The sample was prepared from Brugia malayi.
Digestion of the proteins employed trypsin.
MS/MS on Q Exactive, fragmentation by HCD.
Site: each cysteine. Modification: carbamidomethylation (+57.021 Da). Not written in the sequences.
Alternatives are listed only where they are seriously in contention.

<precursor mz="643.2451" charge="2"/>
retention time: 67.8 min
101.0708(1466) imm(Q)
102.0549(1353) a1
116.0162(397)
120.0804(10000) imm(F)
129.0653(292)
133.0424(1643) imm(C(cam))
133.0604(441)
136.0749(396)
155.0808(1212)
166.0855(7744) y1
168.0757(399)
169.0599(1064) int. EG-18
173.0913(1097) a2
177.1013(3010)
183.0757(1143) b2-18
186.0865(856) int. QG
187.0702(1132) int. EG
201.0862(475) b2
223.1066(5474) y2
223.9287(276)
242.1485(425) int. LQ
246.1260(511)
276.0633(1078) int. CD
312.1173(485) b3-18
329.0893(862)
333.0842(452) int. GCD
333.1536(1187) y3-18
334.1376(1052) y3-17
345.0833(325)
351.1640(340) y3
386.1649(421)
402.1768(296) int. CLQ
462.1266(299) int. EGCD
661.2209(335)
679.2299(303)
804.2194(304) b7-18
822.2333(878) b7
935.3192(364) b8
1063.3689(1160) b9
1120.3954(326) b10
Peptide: EAEGCDCLQGF (almost certain, 99%)
Modifications: only the fixed ones | Formula: C51H76N14O21S2 | Monoisotopic mass: 1284.4751 Da | Precursor mass error: +0.4 ppm | Explained intensity: 82% | Bond coverage: 5 of 10 | Precursor neutral mass: 1284.476 Da | Residues whose order the peaks leave open: E1-A2, E3-C7